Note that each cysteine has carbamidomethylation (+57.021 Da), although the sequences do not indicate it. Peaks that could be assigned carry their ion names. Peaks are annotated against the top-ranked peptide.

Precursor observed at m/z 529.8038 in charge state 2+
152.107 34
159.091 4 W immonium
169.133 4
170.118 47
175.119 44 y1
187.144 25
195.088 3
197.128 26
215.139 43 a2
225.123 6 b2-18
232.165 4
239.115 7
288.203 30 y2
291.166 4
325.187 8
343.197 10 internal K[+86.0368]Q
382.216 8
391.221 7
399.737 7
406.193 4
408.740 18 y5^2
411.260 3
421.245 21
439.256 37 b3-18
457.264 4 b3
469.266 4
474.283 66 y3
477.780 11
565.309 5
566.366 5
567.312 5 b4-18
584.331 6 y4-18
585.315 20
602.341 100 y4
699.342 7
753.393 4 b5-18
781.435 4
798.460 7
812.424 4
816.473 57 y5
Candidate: EIK[+86.0368]QWLR
ID confidence: fairly confident, 90%
Also possible: none close
Theoretical neutral mass: 1057.5920 Da
Intensity explained: 61%
Order not shown by the fragments: E1-I2

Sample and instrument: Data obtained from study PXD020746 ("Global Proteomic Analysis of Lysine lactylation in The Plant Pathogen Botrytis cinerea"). Sample details: organism: Botrytis cinerea; strain: B05.10; material: mycelium; genotype: wild type; medium: YEPD; extract: anti-lactyllysine enriched tryptic peptides. Digestion enzyme: trypsin. Acquired on Q Exactive HF with HCD.